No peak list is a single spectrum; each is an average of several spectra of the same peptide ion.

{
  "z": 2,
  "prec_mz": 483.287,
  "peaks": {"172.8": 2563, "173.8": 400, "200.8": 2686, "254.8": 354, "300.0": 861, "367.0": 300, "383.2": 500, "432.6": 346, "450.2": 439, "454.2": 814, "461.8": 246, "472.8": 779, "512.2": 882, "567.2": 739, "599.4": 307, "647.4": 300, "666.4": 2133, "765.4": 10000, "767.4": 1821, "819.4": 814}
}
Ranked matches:
1. TVVVLSGYK | 0.99
Molecular formula: C45H76N10O13 | Calculated monoisotopic mass: 964.5593 Da | Backbone bonds with an ion: 7 of 8
Assignments:
  172.8 a2
  200.8 b2
  300.0 b3
  367.0 y3
  383.2 y7 2+
  432.6 y8 2+
  454.2 y4
  512.2 b5
  567.2 y5
  599.4 b6
  666.4 y6
  765.4 y7
  819.4 b8

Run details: The sample originates from Danio rerio. Ion dissociation was performed by CID. Low-resolution MS/MS; allow 0.5 m/z on fragment masses.